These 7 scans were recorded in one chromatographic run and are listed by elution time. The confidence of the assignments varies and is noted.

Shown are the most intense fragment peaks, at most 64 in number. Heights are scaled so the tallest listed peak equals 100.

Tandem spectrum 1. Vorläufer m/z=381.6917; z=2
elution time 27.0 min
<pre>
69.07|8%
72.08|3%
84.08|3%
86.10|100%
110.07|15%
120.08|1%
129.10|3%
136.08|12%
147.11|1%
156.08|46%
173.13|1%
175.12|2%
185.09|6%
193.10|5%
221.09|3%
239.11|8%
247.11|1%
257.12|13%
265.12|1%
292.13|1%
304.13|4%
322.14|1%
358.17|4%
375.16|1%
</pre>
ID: IAGYTTH
Match confidence: 85%
Also possible: n/a
Interpreted peaks:
<pre>
69.07|8% [?]
72.08|3% [?]
84.08|3% [?]
86.10|100% [immonium L/I]
110.07|15% [immonium H]
120.08|1% [?]
129.10|3% [?]
136.08|12% [immonium Y]
147.11|1% [?]
156.08|46% [y1]
173.13|1% [?]
175.12|2% [?]
185.09|6% [?]
193.10|5% [internal-GY-CO]
221.09|3% [internal-GY]
239.11|8% [y2-H2O]
247.11|1% [internal-YT-H2O]
257.12|13% [y2]
265.12|1% [internal-YT]
292.13|1% [internal-AGY]
304.13|4% [internal-GYT-H2O]
322.14|1% [internal-GYT]
358.17|4% [y3]
375.16|1% [?]
</pre>

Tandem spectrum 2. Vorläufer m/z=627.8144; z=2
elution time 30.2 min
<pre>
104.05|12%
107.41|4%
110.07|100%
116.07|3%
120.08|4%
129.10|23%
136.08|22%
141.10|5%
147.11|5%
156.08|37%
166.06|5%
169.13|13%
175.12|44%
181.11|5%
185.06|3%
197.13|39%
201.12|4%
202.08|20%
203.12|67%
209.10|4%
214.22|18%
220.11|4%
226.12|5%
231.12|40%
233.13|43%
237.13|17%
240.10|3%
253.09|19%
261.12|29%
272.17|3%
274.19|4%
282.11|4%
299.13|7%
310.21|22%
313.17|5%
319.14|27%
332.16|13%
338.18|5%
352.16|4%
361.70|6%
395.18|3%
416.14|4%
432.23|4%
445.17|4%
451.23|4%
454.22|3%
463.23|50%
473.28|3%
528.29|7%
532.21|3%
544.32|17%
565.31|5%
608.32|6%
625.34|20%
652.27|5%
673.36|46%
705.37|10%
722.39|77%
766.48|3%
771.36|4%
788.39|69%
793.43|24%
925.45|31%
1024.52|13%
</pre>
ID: MVVHDENGVVR
Match confidence: 99%
Also possible: n/a
Interpreted peaks:
<pre>
104.05|12% [immonium M]
107.41|4% [?]
110.07|100% [immonium H]
116.07|3% [?]
120.08|4% [?]
129.10|23% [?]
136.08|22% [?]
141.10|5% [?]
147.11|5% [?]
156.08|37% [?]
166.06|5% [?]
169.13|13% [?]
175.12|44% [y1]
181.11|5% [?]
185.06|3% [?]
197.13|39% [?]
201.12|4% [?]
202.08|20% [?]
203.12|67% [a2]
209.10|4% [?]
214.22|18% [?]
220.11|4% [?]
226.12|5% [?]
231.12|40% [b2]
233.13|43% [?]
237.13|17% [internal-VH]
240.10|3% [?]
253.09|19% [internal-HD]
261.12|29% [?]
272.17|3% [?]
274.19|4% [y2]
282.11|4% [?]
299.13|7% [?]
310.21|22% [?]
313.17|5% [?]
319.14|27% [?]
332.16|13% [?]
338.18|5% [?]
352.16|4% [internal-VHD]
361.70|6% [?]
395.18|3% [?]
416.14|4% [internal-DENG]
432.23|4% [?]
445.17|4% [?]
451.23|4% [internal-VVHD]
454.22|3% [y8-H2O++]
463.23|50% [y8++]
473.28|3% [?]
528.29|7% [?]
532.21|3% [?]
544.32|17% [y5]
565.31|5% [?]
608.32|6% [?]
625.34|20% [?]
652.27|5% [?]
673.36|46% [y6]
705.37|10% [?]
722.39|77% [?]
766.48|3% [?]
771.36|4% [y7-NH3]
788.39|69% [y7]
793.43|24% [?]
925.45|31% [y8]
1024.52|13% [y9]
</pre>

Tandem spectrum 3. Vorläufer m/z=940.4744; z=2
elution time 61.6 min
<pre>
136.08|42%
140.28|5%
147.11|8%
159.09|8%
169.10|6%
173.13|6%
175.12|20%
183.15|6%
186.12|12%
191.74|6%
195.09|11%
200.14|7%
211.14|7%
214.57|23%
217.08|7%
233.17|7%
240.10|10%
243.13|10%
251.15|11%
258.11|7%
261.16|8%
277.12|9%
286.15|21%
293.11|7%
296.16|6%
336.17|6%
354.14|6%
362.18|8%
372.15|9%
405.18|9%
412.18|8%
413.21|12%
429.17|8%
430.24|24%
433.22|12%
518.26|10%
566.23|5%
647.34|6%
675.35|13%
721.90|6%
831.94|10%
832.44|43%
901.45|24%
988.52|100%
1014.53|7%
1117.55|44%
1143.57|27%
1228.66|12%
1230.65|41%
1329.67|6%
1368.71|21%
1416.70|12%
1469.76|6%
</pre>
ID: TDPPTHLEPSFNIPASR picked at isotope +1
Match confidence: 90%
Also possible: n/a
Interpreted peaks:
<pre>
136.08|42% [?]
140.28|5% [?]
147.11|8% [?]
159.09|8% [?]
169.10|6% [?]
173.13|6% [?]
175.12|20% [y1]
183.15|6% [?]
186.12|12% [?]
191.74|6% [?]
195.09|11% [?]
200.14|7% [?]
211.14|7% [?]
214.57|23% [?]
217.08|7% [b2]
233.17|7% [?]
240.10|10% [?]
243.13|10% [?]
251.15|11% [?]
258.11|7% [?]
261.16|8% [?]
277.12|9% [?]
286.15|21% [?]
293.11|7% [?]
296.16|6% [internal-PPT]
336.17|6% [internal-PTH]
354.14|6% [?]
362.18|8% [?]
372.15|9% [?]
405.18|9% [?]
412.18|8% [?]
413.21|12% [y4-NH3]
429.17|8% [?]
430.24|24% [y4]
433.22|12% [internal-PPTH]
518.26|10% [?]
566.23|5% [?]
647.34|6% [?]
675.35|13% [y12-H2O++]
721.90|6% [?]
831.94|10% [y15++]
832.44|43% [y15++ isotope]
901.45|24% [?]
988.52|100% [y9]
1014.53|7% [?]
1117.55|44% [y10]
1143.57|27% [?]
1228.66|12% [?]
1230.65|41% [y11]
1329.67|6% [?]
1368.71|21% [?]
1416.70|12% [?]
1469.76|6% [?]
</pre>

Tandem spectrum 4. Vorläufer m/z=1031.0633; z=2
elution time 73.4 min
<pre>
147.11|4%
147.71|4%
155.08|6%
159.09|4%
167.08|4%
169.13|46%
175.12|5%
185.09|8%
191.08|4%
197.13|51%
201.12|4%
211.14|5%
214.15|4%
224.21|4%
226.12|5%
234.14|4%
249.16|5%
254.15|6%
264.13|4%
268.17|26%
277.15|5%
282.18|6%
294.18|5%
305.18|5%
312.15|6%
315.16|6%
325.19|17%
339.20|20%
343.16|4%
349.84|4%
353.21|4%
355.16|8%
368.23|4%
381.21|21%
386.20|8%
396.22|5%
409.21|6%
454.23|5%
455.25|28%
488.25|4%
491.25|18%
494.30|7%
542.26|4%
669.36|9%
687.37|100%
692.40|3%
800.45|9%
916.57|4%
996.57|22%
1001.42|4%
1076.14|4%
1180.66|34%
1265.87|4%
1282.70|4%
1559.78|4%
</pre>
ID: AIPVAGPSSTPSPVIPVADASK
Match confidence: 90%
Also possible: n/a
Interpreted peaks:
<pre>
147.11|4% [y1]
147.71|4% [?]
155.08|6% [?]
159.09|4% [?]
167.08|4% [?]
169.13|46% [?]
175.12|5% [?]
185.09|8% [?]
191.08|4% [?]
197.13|51% [?]
201.12|4% [?]
211.14|5% [?]
214.15|4% [?]
224.21|4% [?]
226.12|5% [internal-AGP]
234.14|4% [y2]
249.16|5% [?]
254.15|6% [?]
264.13|4% [?]
268.17|26% [internal-PVA]
277.15|5% [?]
282.18|6% [b3]
294.18|5% [?]
305.18|5% [y3]
312.15|6% [?]
315.16|6% [?]
325.19|17% [internal-PVAG]
339.20|20% [?]
343.16|4% [?]
349.84|4% [?]
353.21|4% [?]
355.16|8% [?]
368.23|4% [?]
381.21|21% [internal-PSPV]
386.20|8% [?]
396.22|5% [?]
409.21|6% [?]
454.23|5% [internal-PVADA]
455.25|28% [?]
488.25|4% [?]
491.25|18% [y5]
494.30|7% [internal-PSPVI]
542.26|4% [?]
669.36|9% [y7-H2O]
687.37|100% [y7]
692.40|3% [?]
800.45|9% [y8]
916.57|4% [?]
996.57|22% [y10]
1001.42|4% [?]
1076.14|4% [?]
1180.66|34% [y12]
1265.87|4% [?]
1282.70|4% [?]
1559.78|4% [?]
</pre>

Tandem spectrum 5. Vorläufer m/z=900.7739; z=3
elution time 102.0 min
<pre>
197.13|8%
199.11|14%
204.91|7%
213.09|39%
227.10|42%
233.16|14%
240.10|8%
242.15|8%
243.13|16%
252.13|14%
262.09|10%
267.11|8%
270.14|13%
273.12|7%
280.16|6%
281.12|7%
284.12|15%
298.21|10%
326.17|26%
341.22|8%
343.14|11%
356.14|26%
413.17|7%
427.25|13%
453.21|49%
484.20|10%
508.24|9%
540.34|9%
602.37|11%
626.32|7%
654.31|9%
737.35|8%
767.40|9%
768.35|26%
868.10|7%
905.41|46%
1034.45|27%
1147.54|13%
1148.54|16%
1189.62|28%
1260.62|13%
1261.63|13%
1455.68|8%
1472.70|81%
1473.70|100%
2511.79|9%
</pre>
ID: LGPEEQIVTC(+57.02)VPDILEHSLDYDR picked at isotope +2
Match confidence: 90%
Also possible: n/a
Interpreted peaks:
<pre>
197.13|8% [?]
199.11|14% [?]
204.91|7% [?]
213.09|39% [?]
227.10|42% [?]
233.16|14% [?]
240.10|8% [?]
242.15|8% [?]
243.13|16% [?]
252.13|14% [?]
262.09|10% [?]
267.11|8% [?]
270.14|13% [?]
273.12|7% [y2-NH3]
280.16|6% [?]
281.12|7% [?]
284.12|15% [internal-GPE]
298.21|10% [?]
326.17|26% [internal-PDI]
341.22|8% [internal-QIV]
343.14|11% [?]
356.14|26% [internal-PEE]
413.17|7% [internal-GPEE]
427.25|13% [?]
453.21|49% [y3]
484.20|10% [internal-PEEQ]
508.24|9% [b5-H2O]
540.34|9% [?]
602.37|11% [?]
626.32|7% [a6]
654.31|9% [b6]
737.35|8% [?]
767.40|9% [b7]
768.35|26% [y6]
868.10|7% [?]
905.41|46% [y7]
1034.45|27% [y8]
1147.54|13% [y9]
1148.54|16% [y9 isotope]
1189.62|28% [?]
1260.62|13% [y10]
1261.63|13% [y10 isotope]
1455.68|8% [y12-NH3]
1472.70|81% [y12]
1473.70|100% [y12 isotope]
2511.79|9% [?]
</pre>

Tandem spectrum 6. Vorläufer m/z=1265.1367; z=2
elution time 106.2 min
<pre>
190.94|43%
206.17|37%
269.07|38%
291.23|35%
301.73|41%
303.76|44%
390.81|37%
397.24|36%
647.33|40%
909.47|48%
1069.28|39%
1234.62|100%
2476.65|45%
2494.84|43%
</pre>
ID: FLQEYDISNAIPDIVYEGVNTK picked at isotope +1
Match confidence: 60%
Also possible: n/a
Interpreted peaks:
<pre>
190.94|43% [?]
206.17|37% [?]
269.07|38% [?]
291.23|35% [?]
301.73|41% [?]
303.76|44% [?]
390.81|37% [?]
397.24|36% [?]
647.33|40% [y6]
909.47|48% [y8]
1069.28|39% [?]
1234.62|100% [y11]
2476.65|45% [?]
2494.84|43% [?]
</pre>

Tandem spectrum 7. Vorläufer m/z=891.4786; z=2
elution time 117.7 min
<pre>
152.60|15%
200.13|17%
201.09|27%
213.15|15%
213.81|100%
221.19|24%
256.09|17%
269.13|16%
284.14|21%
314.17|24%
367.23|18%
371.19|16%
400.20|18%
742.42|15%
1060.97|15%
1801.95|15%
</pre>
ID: AEIVPGVLFIDEVHML
Match confidence: 60%
Also possible: n/a
Interpreted peaks:
<pre>
152.60|15% [?]
200.13|17% [?]
201.09|27% [b2]
213.15|15% [?]
213.81|100% [?]
221.19|24% [?]
256.09|17% [?]
269.13|16% [?]
284.14|21% [?]
314.17|24% [b3]
367.23|18% [?]
371.19|16% [?]
400.20|18% [y3]
742.42|15% [?]
1060.97|15% [?]
1801.95|15% [?]
</pre>

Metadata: The material is from Saccharomyces cerevisiae. Baker's yeast strains (wild type, RPN4 deletion, and reduced-proteasome PRE1 promoter mutant) were exposed briefly to ethanol. The proteomes were compared to see how the ubiquitin-proteasome system and Rpn4 shape the ethanol stress response. Experimental condition: medium: YPD. Peptides were generated by digestion with trypsin. Instrument used: Q Exactive HF.